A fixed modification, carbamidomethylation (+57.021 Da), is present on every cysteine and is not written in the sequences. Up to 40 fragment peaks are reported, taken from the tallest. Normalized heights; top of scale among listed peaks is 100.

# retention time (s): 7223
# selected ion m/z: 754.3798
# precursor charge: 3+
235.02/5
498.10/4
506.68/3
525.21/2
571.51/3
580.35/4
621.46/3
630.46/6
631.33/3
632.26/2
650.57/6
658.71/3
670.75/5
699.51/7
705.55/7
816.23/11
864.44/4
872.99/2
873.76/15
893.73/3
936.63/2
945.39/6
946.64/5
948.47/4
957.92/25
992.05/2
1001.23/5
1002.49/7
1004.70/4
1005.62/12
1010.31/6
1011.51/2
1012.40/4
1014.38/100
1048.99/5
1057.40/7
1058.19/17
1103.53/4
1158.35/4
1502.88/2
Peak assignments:
m/z 235.02: y2
m/z 945.39: y8
m/z 1002.49: y9
m/z 1103.53: y10
m/z 1158.35: b9
m/z 630.46: b10^2
m/z 658.71: b11^2
m/z 1502.88: b12
m/z 816.23: b13^2
m/z 873.76: b14^2
m/z 957.92: b16^2
m/z 1014.38: b17^2
m/z 1057.40: b18^2
m/z 498.10: y5-H2O
m/z 525.21: b4-H2O
m/z 621.46: b10-H2O^2
m/z 864.44: b14-H2O^2
m/z 948.47: b16-H2O^2
Assignment: [Delta:H(2)C(2)]-SEWNKLNLFTGWKDPALSE
Probability: 0.70
Other possibilities: none in contention
Measured neutral mass: 2260.118 Da

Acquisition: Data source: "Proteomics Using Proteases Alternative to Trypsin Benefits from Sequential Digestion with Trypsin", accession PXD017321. The biological source of the sample is Schizosaccharomyces pombe OY26. Recorded for this sample: strain: oy26; material: whole cell lysate; extract: in-gel digest with GluC. Cleaved with Glu-C. Instrument and fragmentation method: LTQ Orbitrap Elite, CID. MS2 resolution: low (0.5 m/z tolerance).